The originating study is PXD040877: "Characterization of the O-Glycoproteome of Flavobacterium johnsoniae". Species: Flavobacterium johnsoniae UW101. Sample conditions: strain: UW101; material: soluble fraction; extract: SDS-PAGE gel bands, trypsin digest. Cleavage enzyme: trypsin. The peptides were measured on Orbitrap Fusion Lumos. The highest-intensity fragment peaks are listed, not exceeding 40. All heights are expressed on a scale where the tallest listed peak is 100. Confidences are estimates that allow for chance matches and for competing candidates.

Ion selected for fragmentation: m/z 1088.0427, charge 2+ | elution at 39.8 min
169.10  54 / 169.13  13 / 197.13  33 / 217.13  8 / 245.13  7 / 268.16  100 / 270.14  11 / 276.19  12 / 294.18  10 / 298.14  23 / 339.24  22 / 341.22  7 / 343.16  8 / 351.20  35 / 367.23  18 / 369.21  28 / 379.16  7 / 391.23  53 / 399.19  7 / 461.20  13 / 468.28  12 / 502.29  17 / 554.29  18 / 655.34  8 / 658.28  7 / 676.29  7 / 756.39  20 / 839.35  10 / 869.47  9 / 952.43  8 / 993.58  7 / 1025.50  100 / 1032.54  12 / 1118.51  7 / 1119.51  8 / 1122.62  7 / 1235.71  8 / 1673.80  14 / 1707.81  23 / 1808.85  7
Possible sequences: {"VPAVTPAEYNTYITTYPFK": "confident, 99%"}
Modifications: none
Chemical formula: C104H151N21O30
Calculated mass: 2174.0936 Da
Precursor error: -10.4 ppm
Bond coverage: 11 of 18
From protein: RagB/SusD domain protein (Fjoh_2712, A5FGD1)
Taxon: Flavobacterium johnsoniae
Order taken from the database: V1-P2, P6-T11, F18-K19
Peaks accounted for: 169.10 [PA internal]; 169.13 [a2]; 197.13 [b2]; 217.13 [PF-CO internal]; 245.13 [PF internal]; 268.16 [b3]; 270.14 [TPA internal]; 294.18 [y2]; 298.14 [PAE internal]; 339.24 [a4]; 367.23 [b4]; 369.21 [PAVT internal]; 379.16 [YNT internal]; 391.23 [y3]; 399.19 [TPAE internal]; 461.20 [PAEY internal]; 468.28 [b5]; 554.29 [y4]; 655.34 [y5]; 676.29 [PAEYNT internal]; 756.39 [y6]; 869.47 [y7]; 1032.54 [y8]; 1707.81 [y14]